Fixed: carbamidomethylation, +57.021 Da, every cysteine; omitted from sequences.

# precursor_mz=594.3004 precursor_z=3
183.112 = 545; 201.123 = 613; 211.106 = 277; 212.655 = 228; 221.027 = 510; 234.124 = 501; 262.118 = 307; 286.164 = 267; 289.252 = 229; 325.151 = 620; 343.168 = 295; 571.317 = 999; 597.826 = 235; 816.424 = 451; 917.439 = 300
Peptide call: EVNFINFTGSTPIGER
Estimated confidence: 0.60
Alternatives: -
Precursor neutral mass: 1779.879 Da
Ion assignments:
201.12  a2+
211.11  b2-H2O+
234.12  int NF-CO
262.12  int NF
286.16  y5++
325.15  b3-H2O+
343.17  b3+
571.32  y5+
816.42  y8+

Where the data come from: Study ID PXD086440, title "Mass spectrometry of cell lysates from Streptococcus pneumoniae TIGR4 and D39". Organisms in this study: Streptococcus pneumoniae TIGR4 and Streptococcus pneumoniae D39. Experimental condition: strain: TIGR4; genotype: wild type; material: cell lysate; extract: size-exclusion fractions 4-5, >10 kDa, SDS-PAGE band. Enzyme: trypsin. Acquisition instrument: Q Exactive HF.